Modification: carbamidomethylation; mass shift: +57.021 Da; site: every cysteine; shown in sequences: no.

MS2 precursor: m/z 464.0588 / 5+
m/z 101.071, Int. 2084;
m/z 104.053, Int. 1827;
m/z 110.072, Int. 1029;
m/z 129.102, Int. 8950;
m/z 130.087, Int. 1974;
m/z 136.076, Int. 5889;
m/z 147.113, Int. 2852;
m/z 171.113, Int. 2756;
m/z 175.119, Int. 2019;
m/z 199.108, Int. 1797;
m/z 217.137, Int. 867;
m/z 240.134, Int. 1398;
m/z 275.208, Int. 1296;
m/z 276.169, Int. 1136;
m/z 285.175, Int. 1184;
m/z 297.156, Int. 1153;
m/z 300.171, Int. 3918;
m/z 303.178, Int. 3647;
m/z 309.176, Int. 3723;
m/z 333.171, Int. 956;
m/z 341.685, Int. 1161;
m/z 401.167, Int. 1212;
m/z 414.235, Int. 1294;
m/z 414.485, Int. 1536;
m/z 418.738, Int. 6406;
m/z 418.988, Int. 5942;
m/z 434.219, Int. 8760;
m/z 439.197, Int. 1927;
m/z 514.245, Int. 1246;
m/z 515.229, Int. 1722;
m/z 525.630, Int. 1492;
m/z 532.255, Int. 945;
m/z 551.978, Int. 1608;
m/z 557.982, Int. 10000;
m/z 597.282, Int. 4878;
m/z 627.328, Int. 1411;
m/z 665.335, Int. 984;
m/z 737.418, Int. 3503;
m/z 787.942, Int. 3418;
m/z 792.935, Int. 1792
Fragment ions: 147.113 -> y1, 275.208 -> y2, 737.418 -> y12^2+, 787.942 -> y13^2+, 525.630 -> y13^3+, 557.982 -> y14^3+, 532.255 -> b5, 129.102 -> y1-H2O, 130.087 -> y1-NH3, 240.134 -> b2-NH3, 514.245 -> b5-H2O, 515.229 -> b5-NH3, 627.328 -> b6-H2O, 101.071 -> a1, 401.167 -> internal-PTSD, 104.053 -> imm(M)
Candidate: QKSMGLPTSDEQKKQEILKK
Assignment confidence: 90%
Alternatives: none in contention
Elemental formula: C99H174N28O33S; Mass error: +2.5 ppm; Intensity explained: 41%; Protein: Nuclear migration protein nudC (NUDC, Q9Y266); Observed mass: 2315.258 Da; Residues whose order the peaks leave open: Q1-G5, S9-L18

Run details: Sample species: Homo sapiens. Sample details: strain: K562; material: cytoplasmic fraction; extract: total protein; method: nanoLC-MS/MS Q Exactive Plus, data-dependent. The protease used was trypsin. Fragmentation: HCD.